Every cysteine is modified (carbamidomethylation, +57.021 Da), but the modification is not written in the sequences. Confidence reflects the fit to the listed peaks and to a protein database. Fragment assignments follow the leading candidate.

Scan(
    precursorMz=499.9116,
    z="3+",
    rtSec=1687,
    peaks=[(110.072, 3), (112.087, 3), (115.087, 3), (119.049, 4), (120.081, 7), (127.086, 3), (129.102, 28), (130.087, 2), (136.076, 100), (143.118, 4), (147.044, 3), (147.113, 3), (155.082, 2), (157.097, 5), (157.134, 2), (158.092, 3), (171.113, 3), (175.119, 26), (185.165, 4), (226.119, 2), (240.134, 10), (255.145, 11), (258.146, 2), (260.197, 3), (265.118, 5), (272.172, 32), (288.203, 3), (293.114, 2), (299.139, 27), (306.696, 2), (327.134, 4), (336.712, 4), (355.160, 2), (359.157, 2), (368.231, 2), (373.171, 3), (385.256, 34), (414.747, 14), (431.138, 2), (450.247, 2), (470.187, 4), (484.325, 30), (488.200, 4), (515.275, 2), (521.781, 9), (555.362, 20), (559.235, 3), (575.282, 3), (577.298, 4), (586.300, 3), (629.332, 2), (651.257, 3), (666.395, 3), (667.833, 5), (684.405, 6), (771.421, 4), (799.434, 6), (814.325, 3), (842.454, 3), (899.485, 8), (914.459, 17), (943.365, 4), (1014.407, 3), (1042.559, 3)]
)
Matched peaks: 175.12: y1; 272.17: y2; 385.26: y3; 484.33: y4; 555.36: y5; 684.41: y6; 799.43: y7; 914.46: y8; 1042.56: y9; 521.78: y9²⁺; 586.30: y10²⁺; 667.83: y11²⁺; 327.13: b2; 814.33: b6; 943.37: b7; 1014.41: b8; 158.09: y1-NH3; 255.15: y2-NH3; 368.23: y3-NH3; 666.40: y6-H2O; 577.30: y10-H2O²⁺; 299.14: a2; 143.12: internal-AV-CO; 171.11: internal-AV; 240.13: internal-EK-H2O; 258.15: internal-EK; 265.12: internal-YE-CO; 293.11: internal-YE; 355.16: internal-EKD-H2O; 359.16: internal-KDD; 373.17: internal-EKD; 431.14: internal-DDEA; 488.20: internal-EKDD; 112.09: imm R-NH3; 136.08: imm Y
Rank 1: YYEKDDEAVLPR (99%)
Modifications: none; Formula: C67H100N16O23; Calculated mass: 1496.7147 Da; Precursor error: -1.2 ppm; Explained intensity: 75%; Cleavages seen: 11 of 11; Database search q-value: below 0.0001; Residues whose order the peaks leave open: none

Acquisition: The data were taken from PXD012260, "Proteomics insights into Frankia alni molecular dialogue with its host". The material is from Frankia alni ACN14a. Sample conditions: strain: ACN14a. Proteins were proteolysed with trypsin. Mass spectrometer: Q Exactive.